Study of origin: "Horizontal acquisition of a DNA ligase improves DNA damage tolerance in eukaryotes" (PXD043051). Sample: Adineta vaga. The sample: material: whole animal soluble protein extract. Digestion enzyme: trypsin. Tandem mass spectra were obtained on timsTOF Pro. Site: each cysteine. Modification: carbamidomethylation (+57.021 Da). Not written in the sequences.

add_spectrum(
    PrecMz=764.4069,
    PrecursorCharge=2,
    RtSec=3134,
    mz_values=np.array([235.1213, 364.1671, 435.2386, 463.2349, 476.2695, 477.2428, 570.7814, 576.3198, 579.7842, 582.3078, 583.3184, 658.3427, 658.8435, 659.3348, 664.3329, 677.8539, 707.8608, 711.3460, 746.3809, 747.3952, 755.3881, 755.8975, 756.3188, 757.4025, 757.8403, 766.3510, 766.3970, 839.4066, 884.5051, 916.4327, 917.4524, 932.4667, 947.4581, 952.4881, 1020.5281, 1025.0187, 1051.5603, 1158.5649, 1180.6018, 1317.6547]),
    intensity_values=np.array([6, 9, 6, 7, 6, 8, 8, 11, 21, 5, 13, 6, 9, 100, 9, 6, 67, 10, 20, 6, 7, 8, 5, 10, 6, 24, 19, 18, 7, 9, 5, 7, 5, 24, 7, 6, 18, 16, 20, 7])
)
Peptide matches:
#1 IPHN[+0.9840]ILQEFYPR - confident
Molecular formula: C72H106N18O19
Mass error: +7.2 ppm
Cleavages seen: 9 of 11
Peak assignments:
235.1213 → int PH
435.2386 → y3
463.2349 → b4
576.3198 → b5
582.3078 → y4
659.3348 → y10^2+
707.8608 → y11^2+
711.3460 → y5
755.3881 → prec-H2O^2+
755.8975 → prec-NH3^2+
839.4066 → y6
952.4881 → y7
1180.6018 → y9
1317.6547 → y10